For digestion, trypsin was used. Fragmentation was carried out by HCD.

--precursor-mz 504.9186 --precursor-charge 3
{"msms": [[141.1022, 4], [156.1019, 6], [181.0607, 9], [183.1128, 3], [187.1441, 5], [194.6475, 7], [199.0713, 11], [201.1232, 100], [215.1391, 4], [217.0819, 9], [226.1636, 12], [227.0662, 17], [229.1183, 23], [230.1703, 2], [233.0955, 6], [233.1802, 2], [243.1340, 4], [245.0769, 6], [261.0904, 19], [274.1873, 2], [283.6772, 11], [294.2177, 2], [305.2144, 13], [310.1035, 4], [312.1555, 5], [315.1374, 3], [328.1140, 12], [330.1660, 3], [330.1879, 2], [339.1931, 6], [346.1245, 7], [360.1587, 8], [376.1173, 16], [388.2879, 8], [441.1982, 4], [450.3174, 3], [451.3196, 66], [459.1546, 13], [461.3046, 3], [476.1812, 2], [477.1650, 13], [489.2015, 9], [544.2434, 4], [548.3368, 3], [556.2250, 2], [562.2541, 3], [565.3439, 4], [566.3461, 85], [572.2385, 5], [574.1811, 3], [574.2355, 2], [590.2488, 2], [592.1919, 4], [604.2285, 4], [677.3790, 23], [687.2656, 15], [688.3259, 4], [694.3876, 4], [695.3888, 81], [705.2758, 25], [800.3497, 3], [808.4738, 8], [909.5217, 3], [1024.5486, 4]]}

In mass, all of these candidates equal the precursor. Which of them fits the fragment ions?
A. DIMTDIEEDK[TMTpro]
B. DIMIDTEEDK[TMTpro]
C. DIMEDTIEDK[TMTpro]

C fits best. Matched b and y ions by option: 7 for A, 7 for B and 13 for C.

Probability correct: 0.99
Matched peaks:
y1: 451.3196
y1^2: 226.1636
y2: 566.3461
y2^2: 283.6772
y3: 695.3888
y4: 808.4738
y5: 909.5217
y6: 1024.5486
b2: 229.1183
b3: 360.1587
b4: 489.2015
b5: 604.2285
b6: 705.2758
y2-18: 548.3368
y3-18: 677.3790
y3-18^2: 339.1931
b6-18: 687.2656
b7-18: 800.3497
a2: 201.1232
int(TI-28): 187.1441
int(DT-18): 199.0713
int(TI): 215.1391
int(DT): 217.0819
int(ED-18): 227.0662
int(ME-28): 233.0955
int(IE): 243.1340
int(ED): 245.0769
int(ME): 261.0904
int(DTI-18): 312.1555
int(EDT-18): 328.1140
int(DTI): 330.1660
int(EDT): 346.1245
int(MED): 376.1173
int(MEDT): 477.1650
cleaved tag: 305.2144